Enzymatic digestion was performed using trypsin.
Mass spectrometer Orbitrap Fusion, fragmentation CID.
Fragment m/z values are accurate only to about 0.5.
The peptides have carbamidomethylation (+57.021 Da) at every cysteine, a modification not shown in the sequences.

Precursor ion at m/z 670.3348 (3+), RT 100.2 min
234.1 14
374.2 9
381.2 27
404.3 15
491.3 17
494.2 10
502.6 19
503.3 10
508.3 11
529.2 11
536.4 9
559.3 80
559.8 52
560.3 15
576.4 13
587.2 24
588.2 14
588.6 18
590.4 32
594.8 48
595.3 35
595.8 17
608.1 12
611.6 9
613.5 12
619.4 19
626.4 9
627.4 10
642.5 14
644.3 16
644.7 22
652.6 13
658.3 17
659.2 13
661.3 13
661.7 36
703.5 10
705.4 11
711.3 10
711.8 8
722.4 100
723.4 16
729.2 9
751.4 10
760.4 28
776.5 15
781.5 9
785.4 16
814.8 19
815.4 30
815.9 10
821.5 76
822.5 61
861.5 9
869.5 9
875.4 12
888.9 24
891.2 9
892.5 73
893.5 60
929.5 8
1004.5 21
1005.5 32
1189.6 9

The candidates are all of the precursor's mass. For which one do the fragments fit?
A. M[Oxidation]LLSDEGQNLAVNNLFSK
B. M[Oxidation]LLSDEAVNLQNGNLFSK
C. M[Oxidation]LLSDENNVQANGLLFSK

Which one? A, M[Oxidation]LLSDEGQNLAVNNLFSK. The b and y ion matches total 16 for A, 10 for B and 9 for C.

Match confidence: 99%
Fragment ions: 234.1 = y2, 374.2 = b3, 381.2 = y3, 502.6 = b9²⁺, 559.3 = b10²⁺, 576.4 = b5, 590.4 = y5-H2O, 594.8 = b11²⁺, 705.4 = b6, 722.4 = y6, 723.4 = y6+i, 814.8 = b15²⁺, 821.5 = y7, 875.4 = y16²⁺ or y8-NH3, 892.5 = y8, 1004.5 = b9, 1005.5 = y9